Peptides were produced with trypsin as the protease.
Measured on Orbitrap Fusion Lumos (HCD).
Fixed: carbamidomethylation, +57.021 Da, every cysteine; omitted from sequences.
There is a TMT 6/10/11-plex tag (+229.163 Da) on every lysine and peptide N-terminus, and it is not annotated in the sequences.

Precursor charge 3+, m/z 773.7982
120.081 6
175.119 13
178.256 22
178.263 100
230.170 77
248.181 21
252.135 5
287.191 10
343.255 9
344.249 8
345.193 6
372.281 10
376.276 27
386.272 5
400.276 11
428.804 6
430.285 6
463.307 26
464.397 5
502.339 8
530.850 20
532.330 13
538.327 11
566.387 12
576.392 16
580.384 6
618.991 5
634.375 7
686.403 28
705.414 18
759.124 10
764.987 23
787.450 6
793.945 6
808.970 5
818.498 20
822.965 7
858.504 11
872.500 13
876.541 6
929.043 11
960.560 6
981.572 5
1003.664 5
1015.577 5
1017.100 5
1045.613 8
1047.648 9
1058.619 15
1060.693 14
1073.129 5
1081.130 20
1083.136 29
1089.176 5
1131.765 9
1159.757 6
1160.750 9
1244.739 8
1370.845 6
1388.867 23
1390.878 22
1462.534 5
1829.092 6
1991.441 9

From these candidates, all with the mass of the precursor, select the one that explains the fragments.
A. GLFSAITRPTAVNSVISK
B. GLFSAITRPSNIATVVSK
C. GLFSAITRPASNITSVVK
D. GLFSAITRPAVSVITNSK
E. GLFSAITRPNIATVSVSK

A
Compare the matched b and y ions: 16 for A, 12 for B, 10 for C, 12 for D and 12 for E.

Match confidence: 99%
Explained peaks:
| m/z | ion |
|---|---|
| 120.081 | imm F |
| 230.170 | cleaved tag |
| 287.191 | b1 |
| 372.281 | a2 |
| 376.276 | y1 |
| 400.276 | b2 |
| 463.307 | y2 |
| 538.327 | b8²⁺ |
| 576.392 | y3 |
| 634.375 | b4 |
| 705.414 | b5 |
| 818.498 | b6 |
| 822.965 | b14²⁺ |
| 872.500 | b15²⁺ |
| 876.541 | y6 |
| 929.043 | b16²⁺ |
| 960.560 | y16²⁺ |
| 1017.100 | y17²⁺ |
| 1058.619 | b8-NH3 |
| 1244.739 | y10 |